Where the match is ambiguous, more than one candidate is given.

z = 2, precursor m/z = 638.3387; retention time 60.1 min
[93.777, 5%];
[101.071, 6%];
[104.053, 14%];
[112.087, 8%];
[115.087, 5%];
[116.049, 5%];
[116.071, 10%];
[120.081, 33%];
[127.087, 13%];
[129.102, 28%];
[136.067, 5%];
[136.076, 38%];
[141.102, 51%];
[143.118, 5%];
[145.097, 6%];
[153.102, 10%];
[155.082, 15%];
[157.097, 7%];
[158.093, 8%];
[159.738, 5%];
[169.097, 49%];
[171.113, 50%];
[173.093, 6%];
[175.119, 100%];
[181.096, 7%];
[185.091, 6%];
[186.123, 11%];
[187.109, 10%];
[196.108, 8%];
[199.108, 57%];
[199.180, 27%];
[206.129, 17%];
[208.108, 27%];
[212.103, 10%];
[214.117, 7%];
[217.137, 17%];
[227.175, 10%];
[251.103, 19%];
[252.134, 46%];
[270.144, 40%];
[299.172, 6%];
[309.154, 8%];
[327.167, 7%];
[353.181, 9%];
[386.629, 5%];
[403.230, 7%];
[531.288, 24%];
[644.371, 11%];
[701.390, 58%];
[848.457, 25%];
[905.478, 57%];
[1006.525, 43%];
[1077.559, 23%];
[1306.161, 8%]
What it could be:
1. TPATGFGIQLDR 0.99
PTMs: none | Molecular formula: C56H90N16O18 | Calculated monoisotopic mass: 1274.6619 Da | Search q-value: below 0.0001 | Neutral mass: 1274.663 Da | Residues whose order the peaks leave open: T1-P2, L10-D11
Explained peaks: 175.119 = y1; 701.390 = y6; 905.478 = y8; 199.108 = b2; 141.102 = internal PA-28; 171.113 = a2; 169.097 = internal PA; 252.134 = b3-18; 1006.525 = y9; 270.144 = b3; 120.081 = Imm-F; 848.457 = y7; 531.288 = y4; 1077.559 = y10; 155.082 = internal AT-18; 644.371 = y5; 353.181 = b4-18; 112.087 = Imm-R-17; 158.093 = y1-17; 181.096 = b2-18; 327.167 = internal PATG; 403.230 = y3; 101.071 = Imm-Q; 145.097 = internal AT-28; 173.093 = internal AT; 299.172 = internal GIQ

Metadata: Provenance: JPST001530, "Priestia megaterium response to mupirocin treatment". The sample was sourced from Priestia megaterium NBRC 15308 = ATCC 14581. Conditions of this sample: strain: NBRC 15308 (ATCC 14581). Digestion enzyme: trypsin. Acquired on Q Exactive.